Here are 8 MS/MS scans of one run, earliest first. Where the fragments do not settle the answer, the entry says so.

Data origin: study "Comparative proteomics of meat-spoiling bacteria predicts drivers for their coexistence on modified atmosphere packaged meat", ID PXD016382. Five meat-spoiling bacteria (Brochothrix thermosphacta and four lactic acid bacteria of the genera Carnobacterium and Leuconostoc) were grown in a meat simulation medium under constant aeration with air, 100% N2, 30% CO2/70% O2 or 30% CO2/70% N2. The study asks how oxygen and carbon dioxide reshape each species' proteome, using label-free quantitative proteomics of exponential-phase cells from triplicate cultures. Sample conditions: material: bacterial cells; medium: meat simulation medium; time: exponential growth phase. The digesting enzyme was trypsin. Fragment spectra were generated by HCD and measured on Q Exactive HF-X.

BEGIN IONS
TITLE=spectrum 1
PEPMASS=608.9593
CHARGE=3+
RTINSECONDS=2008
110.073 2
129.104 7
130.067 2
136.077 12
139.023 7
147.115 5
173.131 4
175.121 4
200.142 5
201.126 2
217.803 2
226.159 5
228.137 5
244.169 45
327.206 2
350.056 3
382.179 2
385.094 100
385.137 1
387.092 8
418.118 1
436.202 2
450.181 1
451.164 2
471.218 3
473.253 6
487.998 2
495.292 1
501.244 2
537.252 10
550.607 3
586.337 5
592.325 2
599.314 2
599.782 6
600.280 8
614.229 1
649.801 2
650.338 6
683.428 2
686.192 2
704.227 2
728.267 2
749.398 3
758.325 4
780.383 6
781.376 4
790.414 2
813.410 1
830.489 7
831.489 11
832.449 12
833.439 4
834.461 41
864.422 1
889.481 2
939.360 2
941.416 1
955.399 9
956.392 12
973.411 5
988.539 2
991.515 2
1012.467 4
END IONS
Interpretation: LNQHVM[Oxidation]SDAYLTNM[Oxidation]R
Reliability: 90%
Molecular formula: C75H121N23O26S2 | Calculated monoisotopic mass: 1823.8295 Da | Share of listed intensity explained: 16% | Cleavages seen: 8 of 14 | Order not shown by the fragments: L1-N2, Q3-V5, M6-D8, N13-M14
What each peak is: imm. H = 110.07, imm. Y = 136.08, y1 = 175.12, a2 = 200.14, b2 = 228.14, y3 = 436.20, b8++ = 471.22, y4-CH4SO = 473.25, y4 = 537.25, y5-CH4SO = 586.34, b5 = 592.33, y5 = 650.34, y6 = 813.41, b8 = 941.42, b9 = 1012.47

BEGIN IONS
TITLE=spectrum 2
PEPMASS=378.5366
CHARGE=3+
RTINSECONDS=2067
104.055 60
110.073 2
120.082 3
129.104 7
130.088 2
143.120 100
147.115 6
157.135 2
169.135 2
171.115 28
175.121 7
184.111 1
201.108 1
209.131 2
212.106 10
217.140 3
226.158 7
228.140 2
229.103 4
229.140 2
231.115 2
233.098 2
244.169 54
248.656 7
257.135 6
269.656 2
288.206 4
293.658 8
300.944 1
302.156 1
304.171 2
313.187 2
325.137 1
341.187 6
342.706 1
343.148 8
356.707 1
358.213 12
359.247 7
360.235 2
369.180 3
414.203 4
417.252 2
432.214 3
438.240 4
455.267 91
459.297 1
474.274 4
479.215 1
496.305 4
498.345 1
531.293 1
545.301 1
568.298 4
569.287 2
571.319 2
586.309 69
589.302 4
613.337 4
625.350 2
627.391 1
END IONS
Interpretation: no reliable match

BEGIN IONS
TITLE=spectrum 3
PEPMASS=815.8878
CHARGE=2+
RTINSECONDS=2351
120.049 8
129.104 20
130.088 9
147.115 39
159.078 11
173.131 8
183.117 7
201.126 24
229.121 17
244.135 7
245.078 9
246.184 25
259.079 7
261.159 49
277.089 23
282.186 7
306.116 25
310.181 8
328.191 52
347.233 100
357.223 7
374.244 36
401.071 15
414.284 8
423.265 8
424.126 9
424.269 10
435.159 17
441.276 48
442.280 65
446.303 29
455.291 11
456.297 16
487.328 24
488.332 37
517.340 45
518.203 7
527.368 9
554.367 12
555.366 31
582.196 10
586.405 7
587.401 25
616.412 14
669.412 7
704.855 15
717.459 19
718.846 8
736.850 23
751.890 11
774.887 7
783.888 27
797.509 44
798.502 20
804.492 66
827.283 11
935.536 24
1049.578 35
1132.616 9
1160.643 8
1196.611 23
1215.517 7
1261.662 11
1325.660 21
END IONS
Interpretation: SAM[Oxidation]EM[Oxidation]NMSTVAVTVK
Reliability: 99%
Molecular formula: C65H115N17O25S3 | Calculated monoisotopic mass: 1629.7412 Da | Share of listed intensity explained: 52% | Cleavages seen: 13 of 14 | Order not shown by the fragments: S1-A2
What each peak is: y1-H2O = 129.10, y1-NH3 = 130.09, y1 = 147.12, b2 = 159.08, internal TV-CO = 173.13, internal TV-H2O = 183.12, internal TV = 201.13, y2 = 246.18, internal M[Oxidation]E-H2O = 259.08, internal M[Oxidation]E = 277.09, b3 = 306.12, y3 = 347.23, internal M[Oxidation]EM[Oxidation] = 424.13, b4 = 435.16, y4 = 446.30, y5 = 517.34, b5 = 582.20, y6 = 616.41, y13-CH4SO++ = 704.86, y7 = 717.46, y13++ = 736.85, p-CH4SO++ = 783.89, y8 = 804.49, b7 = 827.28, y9 = 935.54, y10 = 1049.58, y11-CH4SO = 1132.62, y11 = 1196.61, y12-CH4SO = 1261.66, y12 = 1325.66

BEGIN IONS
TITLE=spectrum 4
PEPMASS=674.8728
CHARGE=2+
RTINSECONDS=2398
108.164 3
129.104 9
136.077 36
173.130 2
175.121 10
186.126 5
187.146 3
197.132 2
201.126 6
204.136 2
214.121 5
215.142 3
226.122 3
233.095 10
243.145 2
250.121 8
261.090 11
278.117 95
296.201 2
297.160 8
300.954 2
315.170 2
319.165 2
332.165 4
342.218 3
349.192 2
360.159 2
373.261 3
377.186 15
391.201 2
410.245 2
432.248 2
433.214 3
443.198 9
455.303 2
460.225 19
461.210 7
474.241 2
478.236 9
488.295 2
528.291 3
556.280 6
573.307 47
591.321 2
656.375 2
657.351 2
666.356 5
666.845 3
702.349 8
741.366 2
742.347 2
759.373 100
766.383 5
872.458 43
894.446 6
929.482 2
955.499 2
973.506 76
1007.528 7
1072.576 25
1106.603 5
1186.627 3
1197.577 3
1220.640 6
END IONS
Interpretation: KNVLQYDDVVR
Reliability: 90%
Molecular formula: C59H97N17O19 | Calculated monoisotopic mass: 1347.7147 Da | Share of listed intensity explained: 14% | Cleavages seen: 7 of 10 | Order not shown by the fragments: Y6-D8
What each peak is: imm. Y = 136.08, y1 = 175.12, b2-NH3 = 226.12, b2 = 243.15, b3 = 342.22, y3 = 373.26, b4 = 455.30, p-NH3++ = 666.36, y6 = 766.38, y7 = 894.45, y8 = 1007.53, y9 = 1106.60, y10 = 1220.64
Another precursor seems to contribute: YNVTIGEPTAER (2+, m/z 675.35): b2 = 278.12, b3 = 377.19, b4 = 478.24, y5 = 573.31, b5 = 591.32, y6 = 702.35, y7 = 759.37, y8 = 872.46, y9 = 973.51, y10 = 1072.58, y11 = 1186.63

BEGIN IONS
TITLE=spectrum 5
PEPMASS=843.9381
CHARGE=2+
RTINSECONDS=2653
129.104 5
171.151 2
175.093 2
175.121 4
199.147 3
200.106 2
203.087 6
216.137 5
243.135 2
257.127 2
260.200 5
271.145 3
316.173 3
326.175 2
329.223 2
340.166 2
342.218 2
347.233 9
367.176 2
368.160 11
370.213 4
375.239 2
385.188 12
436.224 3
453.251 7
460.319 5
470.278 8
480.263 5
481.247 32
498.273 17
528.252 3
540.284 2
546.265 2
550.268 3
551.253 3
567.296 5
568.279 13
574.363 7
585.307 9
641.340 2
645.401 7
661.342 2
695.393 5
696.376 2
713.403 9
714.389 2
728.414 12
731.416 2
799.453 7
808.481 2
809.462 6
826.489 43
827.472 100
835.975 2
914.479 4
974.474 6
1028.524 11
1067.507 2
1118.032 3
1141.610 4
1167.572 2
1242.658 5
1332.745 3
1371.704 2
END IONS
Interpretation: AMLETINDAPQQSIR
Reliability: 90%
Molecular formula: C70H119N21O25S | Calculated monoisotopic mass: 1685.8407 Da | Share of listed intensity explained: 15% | Cleavages seen: 10 of 14 | Order not shown by the fragments: A1-M2, P10-Q12, S13-I14
What each peak is: a2 = 175.09, y1 = 175.12, b2 = 203.09, b3 = 316.17, y3 = 375.24, b5-H2O = 528.25, b5 = 546.27, b6-H2O = 641.34, y6 = 728.41, y7 = 799.45, y8 = 914.48, y9 = 1028.52, y10 = 1141.61, y11 = 1242.66, y12 = 1371.70

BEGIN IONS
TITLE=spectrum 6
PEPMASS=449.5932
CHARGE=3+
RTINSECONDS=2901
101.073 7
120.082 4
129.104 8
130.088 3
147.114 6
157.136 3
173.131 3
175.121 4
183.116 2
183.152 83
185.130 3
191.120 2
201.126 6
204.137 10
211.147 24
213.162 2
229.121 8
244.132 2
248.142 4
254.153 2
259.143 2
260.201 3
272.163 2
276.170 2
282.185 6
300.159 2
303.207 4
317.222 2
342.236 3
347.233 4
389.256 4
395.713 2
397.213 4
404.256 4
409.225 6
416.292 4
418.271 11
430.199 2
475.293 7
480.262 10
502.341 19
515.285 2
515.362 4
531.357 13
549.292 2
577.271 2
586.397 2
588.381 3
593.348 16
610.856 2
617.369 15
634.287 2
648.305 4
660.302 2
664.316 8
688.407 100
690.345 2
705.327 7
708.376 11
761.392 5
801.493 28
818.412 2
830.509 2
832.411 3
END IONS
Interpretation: KWYADPAVLVGK
Reliability: 90%
Molecular formula: C65H99N15O16 | Calculated monoisotopic mass: 1345.7394 Da | Share of listed intensity explained: 10% | Cleavages seen: 8 of 11 | Order not shown by the fragments: K1-A4
What each peak is: y1-H2O = 129.10, y1-NH3 = 130.09, y1 = 147.11, y2 = 204.14, y3 = 303.21, y4 = 416.29, y5 = 515.36, b4 = 549.29, y6 = 586.40, b5 = 664.32, b7 = 832.41

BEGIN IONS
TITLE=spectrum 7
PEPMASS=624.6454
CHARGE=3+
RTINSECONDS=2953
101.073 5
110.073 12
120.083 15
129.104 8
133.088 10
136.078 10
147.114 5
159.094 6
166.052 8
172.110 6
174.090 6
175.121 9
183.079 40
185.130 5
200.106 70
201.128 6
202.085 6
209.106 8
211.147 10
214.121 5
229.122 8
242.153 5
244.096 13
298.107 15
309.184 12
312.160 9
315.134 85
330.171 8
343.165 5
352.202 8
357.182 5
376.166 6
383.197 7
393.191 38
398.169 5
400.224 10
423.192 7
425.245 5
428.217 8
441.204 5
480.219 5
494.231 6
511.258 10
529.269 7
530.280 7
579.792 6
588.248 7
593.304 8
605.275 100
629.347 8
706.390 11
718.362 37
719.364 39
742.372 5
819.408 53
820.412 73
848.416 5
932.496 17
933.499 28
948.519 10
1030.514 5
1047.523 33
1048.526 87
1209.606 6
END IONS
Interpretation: IQM[Oxidation]PDIDIDWPDNKR
Reliability: 90%
Molecular formula: C81H126N22O27S | Calculated monoisotopic mass: 1870.8883 Da | Share of listed intensity explained: 4% | Cleavages seen: 5 of 14 | Order not shown by the fragments: I1-Q2, P4-I6, D7-W10, P11-K14
What each peak is: imm. Q = 101.07, imm. W = 159.09, y1 = 175.12, b2 = 242.15, y9++ = 579.79, y5 = 629.35, y12++ = 742.37

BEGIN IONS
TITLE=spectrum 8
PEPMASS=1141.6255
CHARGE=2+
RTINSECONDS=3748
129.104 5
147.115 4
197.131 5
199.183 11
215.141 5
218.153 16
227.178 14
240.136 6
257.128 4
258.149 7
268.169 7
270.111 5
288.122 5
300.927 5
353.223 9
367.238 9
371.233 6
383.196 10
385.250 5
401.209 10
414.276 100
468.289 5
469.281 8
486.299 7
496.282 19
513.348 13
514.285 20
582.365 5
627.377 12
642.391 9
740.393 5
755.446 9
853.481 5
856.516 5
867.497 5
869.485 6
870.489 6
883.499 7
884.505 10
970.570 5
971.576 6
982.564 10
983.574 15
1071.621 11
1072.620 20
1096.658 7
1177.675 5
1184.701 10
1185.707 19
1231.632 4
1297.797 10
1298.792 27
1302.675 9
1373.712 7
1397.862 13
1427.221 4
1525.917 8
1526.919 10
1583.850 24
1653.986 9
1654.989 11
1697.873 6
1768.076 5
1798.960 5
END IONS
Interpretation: GVTILTNPIAANTYLTDLYTK
Reliability: 90%
Molecular formula: C104H168N24O33 | Calculated monoisotopic mass: 2281.2206 Da | Share of listed intensity explained: 15% | Cleavages seen: 10 of 20 | Order not shown by the fragments: G1-T3, T6-N7, P8-I9, N12-Y14, T16-T20
What each peak is: a2 = 129.10, y1 = 147.12, b3-H2O = 240.14, b3 = 258.15, b4-H2O = 353.22, b4 = 371.23, y6 = 740.39, y7 = 853.48, y10 = 1231.63, y11 = 1302.68, y12 = 1373.71, y14 = 1583.85, y16 = 1798.96